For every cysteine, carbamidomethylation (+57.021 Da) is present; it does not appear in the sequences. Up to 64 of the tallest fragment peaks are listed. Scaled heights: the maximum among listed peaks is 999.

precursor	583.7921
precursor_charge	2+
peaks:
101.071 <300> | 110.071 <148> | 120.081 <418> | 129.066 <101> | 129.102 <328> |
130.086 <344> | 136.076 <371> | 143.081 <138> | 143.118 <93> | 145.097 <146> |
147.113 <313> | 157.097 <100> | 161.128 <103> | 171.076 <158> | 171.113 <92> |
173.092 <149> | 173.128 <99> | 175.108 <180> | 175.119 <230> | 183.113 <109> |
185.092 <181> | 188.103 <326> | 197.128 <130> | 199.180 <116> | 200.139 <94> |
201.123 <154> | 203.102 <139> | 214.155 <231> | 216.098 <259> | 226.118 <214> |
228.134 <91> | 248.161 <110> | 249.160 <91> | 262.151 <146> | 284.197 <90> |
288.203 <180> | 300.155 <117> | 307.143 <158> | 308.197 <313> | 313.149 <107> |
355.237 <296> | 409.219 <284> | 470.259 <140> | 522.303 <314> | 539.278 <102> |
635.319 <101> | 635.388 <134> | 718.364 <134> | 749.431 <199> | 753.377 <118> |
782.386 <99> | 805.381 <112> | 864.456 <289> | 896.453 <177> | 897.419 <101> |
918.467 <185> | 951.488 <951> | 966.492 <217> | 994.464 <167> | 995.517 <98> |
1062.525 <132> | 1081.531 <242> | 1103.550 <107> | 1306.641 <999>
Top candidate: NTSDNLLFSR
P(correct): 99%
Molecular formula: C49H79N15O18 | Theoretical neutral mass: 1165.5728 Da | Precursor error: -2.7 ppm | Matched intensity: 28% | Cleavages seen: 8 of 9 | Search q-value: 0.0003 | Measured neutral mass: 1165.570 Da | Order not shown by the fragments: N1-T2
Interpreted peaks:
120.081,Imm-F
175.119,y1
188.103,a2
216.098,b2
262.151,y2
409.219,y3
522.303,y4
635.388,y5
749.431,y6
864.456,y7
951.488,y8

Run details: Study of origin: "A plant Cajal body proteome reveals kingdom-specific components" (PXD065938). The sample was obtained from Nicotiana benthamiana. Sample details: material: leaf nuclear fractions and isolated Cajal bodies; extract: fluorescence-activated sorted nuclei and particles, crosslink reversed; method: label-free, Orbitrap Exploris 480, top20 HCD; pooled peak list. Protein digestion was performed with trypsin. The software merged each recognised isotope cluster into one peak at charge 1.